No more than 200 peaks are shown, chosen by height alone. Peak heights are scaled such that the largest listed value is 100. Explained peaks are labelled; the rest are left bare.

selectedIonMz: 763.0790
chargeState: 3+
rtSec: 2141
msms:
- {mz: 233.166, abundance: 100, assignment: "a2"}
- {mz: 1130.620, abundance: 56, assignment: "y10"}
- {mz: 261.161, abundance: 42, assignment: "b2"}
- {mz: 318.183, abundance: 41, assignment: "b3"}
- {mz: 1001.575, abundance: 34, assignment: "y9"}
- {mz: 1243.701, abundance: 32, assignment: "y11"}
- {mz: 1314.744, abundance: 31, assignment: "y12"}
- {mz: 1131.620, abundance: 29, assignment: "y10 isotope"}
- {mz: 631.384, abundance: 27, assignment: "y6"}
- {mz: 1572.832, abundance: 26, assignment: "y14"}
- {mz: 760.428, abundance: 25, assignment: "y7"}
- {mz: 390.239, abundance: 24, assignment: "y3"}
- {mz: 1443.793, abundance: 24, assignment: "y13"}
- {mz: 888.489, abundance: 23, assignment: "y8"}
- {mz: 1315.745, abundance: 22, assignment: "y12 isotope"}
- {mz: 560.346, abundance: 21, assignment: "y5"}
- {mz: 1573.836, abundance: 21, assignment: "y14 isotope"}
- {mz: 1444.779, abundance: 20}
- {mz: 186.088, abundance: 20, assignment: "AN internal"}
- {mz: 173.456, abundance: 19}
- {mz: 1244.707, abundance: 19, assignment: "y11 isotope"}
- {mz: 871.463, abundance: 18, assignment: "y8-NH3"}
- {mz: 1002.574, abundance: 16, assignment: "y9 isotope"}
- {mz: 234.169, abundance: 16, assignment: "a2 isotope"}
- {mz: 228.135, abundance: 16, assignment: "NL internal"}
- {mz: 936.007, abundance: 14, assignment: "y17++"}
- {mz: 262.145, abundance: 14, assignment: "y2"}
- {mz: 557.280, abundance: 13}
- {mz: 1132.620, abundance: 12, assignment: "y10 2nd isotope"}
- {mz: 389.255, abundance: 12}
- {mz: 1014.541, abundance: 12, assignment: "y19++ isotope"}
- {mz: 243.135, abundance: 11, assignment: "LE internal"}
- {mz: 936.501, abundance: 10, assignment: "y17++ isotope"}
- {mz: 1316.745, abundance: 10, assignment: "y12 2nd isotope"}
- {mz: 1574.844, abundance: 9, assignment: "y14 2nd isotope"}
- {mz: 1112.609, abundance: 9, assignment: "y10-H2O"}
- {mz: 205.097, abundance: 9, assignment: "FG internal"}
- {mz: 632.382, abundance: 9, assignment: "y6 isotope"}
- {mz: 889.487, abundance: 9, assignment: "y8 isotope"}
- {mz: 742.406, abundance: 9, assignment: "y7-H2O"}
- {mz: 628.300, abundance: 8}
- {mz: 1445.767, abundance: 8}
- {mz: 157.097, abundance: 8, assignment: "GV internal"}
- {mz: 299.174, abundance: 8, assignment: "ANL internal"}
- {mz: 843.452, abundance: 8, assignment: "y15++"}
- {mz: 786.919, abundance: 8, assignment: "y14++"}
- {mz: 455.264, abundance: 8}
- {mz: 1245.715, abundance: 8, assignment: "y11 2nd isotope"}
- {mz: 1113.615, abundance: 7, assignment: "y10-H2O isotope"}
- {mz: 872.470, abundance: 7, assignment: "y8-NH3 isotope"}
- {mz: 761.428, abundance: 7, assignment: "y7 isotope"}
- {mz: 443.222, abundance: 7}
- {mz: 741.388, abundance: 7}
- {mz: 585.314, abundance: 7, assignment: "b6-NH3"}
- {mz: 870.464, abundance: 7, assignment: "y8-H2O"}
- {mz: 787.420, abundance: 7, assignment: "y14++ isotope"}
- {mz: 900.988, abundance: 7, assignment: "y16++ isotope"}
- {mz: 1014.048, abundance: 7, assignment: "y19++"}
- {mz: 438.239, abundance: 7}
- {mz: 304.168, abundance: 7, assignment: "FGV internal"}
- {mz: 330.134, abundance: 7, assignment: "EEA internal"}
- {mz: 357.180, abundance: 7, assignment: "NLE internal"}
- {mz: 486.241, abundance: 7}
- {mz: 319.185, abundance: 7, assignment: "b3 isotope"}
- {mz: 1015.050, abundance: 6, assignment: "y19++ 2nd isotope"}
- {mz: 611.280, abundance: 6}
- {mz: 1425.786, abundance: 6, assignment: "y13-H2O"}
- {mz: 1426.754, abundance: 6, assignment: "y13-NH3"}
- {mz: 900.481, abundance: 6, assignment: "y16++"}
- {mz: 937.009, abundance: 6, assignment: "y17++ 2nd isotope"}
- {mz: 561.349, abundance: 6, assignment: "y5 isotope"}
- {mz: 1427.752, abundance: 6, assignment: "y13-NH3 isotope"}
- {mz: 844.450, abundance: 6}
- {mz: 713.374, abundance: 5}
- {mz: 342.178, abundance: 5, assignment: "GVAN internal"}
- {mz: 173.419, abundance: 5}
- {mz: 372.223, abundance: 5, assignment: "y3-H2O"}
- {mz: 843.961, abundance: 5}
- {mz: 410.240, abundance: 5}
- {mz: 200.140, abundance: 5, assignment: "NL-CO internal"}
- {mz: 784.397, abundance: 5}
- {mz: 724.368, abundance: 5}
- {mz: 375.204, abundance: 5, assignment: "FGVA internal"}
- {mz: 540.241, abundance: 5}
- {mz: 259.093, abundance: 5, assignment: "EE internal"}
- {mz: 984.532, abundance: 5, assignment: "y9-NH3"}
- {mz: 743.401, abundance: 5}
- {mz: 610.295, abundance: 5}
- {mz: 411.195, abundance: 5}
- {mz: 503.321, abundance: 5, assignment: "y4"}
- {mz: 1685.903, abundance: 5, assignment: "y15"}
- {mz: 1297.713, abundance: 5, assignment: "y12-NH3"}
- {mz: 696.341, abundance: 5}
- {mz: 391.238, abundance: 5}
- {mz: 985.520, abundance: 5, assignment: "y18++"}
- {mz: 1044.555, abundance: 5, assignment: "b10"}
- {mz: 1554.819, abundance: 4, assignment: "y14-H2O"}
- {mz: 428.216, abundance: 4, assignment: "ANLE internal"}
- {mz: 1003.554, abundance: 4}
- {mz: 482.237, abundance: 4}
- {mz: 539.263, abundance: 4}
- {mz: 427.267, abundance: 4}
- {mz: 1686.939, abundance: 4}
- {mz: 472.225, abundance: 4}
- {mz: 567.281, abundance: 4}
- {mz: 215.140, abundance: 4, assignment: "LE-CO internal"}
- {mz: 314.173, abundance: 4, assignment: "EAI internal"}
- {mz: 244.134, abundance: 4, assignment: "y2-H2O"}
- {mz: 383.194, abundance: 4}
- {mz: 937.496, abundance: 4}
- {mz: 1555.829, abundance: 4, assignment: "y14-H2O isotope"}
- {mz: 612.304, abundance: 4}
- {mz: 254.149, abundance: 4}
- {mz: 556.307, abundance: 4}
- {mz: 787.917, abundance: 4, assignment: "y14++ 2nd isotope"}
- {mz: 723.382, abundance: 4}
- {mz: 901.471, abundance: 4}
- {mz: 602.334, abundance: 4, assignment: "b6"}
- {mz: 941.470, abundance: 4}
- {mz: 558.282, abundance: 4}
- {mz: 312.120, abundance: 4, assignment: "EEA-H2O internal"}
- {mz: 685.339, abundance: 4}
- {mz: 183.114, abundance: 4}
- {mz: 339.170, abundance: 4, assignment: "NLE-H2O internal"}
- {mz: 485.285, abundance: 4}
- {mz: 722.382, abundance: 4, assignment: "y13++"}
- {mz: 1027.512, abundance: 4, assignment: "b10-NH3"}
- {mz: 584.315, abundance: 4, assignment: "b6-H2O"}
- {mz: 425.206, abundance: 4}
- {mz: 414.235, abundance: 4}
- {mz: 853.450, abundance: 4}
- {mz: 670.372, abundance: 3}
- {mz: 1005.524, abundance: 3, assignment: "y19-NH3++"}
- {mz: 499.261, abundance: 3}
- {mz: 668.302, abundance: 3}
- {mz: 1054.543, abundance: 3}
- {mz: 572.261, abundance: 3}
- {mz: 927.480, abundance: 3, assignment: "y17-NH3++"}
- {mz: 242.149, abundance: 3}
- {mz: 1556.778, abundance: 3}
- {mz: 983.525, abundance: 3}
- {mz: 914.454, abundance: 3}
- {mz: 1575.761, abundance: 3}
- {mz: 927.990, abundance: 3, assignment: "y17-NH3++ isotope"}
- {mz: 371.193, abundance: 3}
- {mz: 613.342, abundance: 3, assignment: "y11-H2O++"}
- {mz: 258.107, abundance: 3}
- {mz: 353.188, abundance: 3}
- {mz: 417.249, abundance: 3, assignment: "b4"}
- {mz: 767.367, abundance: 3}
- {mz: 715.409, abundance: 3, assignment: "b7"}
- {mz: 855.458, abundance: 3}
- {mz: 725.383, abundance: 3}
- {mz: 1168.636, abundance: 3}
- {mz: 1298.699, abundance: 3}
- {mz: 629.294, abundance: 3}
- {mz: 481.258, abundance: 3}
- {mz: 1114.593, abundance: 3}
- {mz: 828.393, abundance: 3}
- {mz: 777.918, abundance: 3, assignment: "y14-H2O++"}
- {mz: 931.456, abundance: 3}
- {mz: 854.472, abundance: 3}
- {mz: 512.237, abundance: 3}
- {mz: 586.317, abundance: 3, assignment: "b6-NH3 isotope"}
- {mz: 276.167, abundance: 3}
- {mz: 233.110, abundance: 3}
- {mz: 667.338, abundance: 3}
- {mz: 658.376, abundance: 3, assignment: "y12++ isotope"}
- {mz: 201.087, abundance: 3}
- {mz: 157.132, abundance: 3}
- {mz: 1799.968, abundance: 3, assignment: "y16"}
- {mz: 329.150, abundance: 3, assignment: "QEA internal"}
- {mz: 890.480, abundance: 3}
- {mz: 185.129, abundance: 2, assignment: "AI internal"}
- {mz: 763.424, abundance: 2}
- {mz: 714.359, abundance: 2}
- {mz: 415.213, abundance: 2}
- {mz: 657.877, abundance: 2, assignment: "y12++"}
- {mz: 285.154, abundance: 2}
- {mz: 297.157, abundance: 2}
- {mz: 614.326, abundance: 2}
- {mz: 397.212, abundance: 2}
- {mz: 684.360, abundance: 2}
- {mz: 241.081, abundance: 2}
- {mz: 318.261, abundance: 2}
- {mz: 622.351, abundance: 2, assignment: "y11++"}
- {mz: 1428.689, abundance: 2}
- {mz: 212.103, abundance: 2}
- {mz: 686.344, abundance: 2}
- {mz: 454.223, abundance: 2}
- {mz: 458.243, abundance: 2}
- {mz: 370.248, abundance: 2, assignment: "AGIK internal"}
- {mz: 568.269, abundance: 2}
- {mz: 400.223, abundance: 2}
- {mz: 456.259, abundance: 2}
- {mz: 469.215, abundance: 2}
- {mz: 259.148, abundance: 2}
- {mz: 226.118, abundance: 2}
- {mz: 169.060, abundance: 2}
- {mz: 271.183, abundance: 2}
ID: LFGVANLEEAIELQEAGIKDK [confident, 99%]
Modified residues: none
Calculated monoisotopic mass: 2286.2107 Da
Mass error: +1.9 ppm
Explained intensity: 73%
Cleavages seen: 18 of 20
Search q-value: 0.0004
Protein: Alanine racemase (alr, Q8RGA2)
Protein positions: 55-75
Protein's organism: Fusobacterium nucleatum

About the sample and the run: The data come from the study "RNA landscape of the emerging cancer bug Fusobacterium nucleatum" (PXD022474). The specimen is from Fusobacterium nucleatum subsp. nucleatum ATCC 23726. Enzyme: trypsin. The mass spectrometer used was Orbitrap Fusion, with HCD as the fragmentation method.